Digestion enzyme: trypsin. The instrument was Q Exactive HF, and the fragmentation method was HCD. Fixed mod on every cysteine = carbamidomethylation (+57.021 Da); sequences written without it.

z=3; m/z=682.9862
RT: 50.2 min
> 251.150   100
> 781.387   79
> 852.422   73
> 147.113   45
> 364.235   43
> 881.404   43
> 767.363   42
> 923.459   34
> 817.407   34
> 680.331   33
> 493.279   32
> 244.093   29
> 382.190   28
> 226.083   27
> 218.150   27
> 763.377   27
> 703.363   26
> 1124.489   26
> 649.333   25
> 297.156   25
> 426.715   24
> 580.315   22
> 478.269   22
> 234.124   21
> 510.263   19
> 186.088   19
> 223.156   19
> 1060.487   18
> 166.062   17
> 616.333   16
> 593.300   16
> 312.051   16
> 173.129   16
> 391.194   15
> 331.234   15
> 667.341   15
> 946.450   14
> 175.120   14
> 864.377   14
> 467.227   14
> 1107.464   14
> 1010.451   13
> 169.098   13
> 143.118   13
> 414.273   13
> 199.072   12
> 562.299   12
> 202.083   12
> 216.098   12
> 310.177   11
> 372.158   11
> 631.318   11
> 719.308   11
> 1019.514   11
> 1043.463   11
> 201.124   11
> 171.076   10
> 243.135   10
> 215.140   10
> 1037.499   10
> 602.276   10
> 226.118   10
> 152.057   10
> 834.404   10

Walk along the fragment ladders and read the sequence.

Precursor (3+) at m/z 682.9862: neutral mass 2045.937 Da.

Start at 19.018 (water plus a proton) and follow the y series from the C-terminus:
y1 147.113: +128.095 = K
y2 218.150: +71.037 = A
y3 331.234: +113.084 = L/I
y4 478.269: +147.035 = M(+15.99)
y5 593.300: +115.031 = D
y6 680.331: +87.031 = S
y7 767.363: +87.032 = S
y8 881.404: +114.041 = N
y9 1010.451: +129.047 = E
y10 1124.489: +114.038 = N
What is left from the last y ion to MH+: 922.46 = unidentified residues

b-ion series, N-terminus onward, starting at 1.007 (a proton):
b2 251.150: +250.143 = a gap consistent with H + L/I
b3 364.235: +113.085 = L/I
b4 493.279: +129.044 = E
b5 580.315: +87.036 = S
b6 667.341: +87.026 = S
b7 781.387: +114.046 = N
b8 852.422: +71.035 = A
b9 923.459: +71.037 = A
b10 1037.499: +114.040 = N

Putting the steps together: <250.143>LESSNAANENSSDM(ox)LAK. This is not a full sequence. I and L are not distinguished.

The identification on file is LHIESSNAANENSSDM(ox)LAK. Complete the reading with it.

250.143 Da is LH, whose residues add up to 250.143.
The peptide's calculated mass is 2045.932 Da.

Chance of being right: 99%
Peak assignments:
y1 147.11
int(NA) 186.09
y2-NH3 201.12
int(SN) 202.08
int(IE-CO) 215.14
int(NE-CO) 216.10
y2 218.15
a2 223.16
int(NE-H2O) 226.08
int(IE) 243.14
int(NE) 244.09
b2 251.15
y5²⁺ 297.16
y3 331.23
b3 364.24
b7-H2O²⁺ 382.19
b7²⁺ 391.19
y4-CH4SO 414.27
b8²⁺ 426.72
int(HIES) 467.23
y4 478.27
b4 493.28
b5-H2O 562.30
b5 580.32
y5 593.30
y6-CH4SO 616.33
b6-H2O 649.33
b6 667.34
y6 680.33
y7-CH4SO 703.36
b14-NH3²⁺ 719.31
b7-H2O 763.38
y7 767.36
b7 781.39
y8-CH4SO 817.41
b8-H2O 834.40
b8 852.42
y8-NH3 864.38
y8 881.40
b9 923.46
y9-CH4SO 946.45
y9 1010.45
b10 1037.50
y10-CH4SO 1060.49
y10-NH3 1107.46
y10 1124.49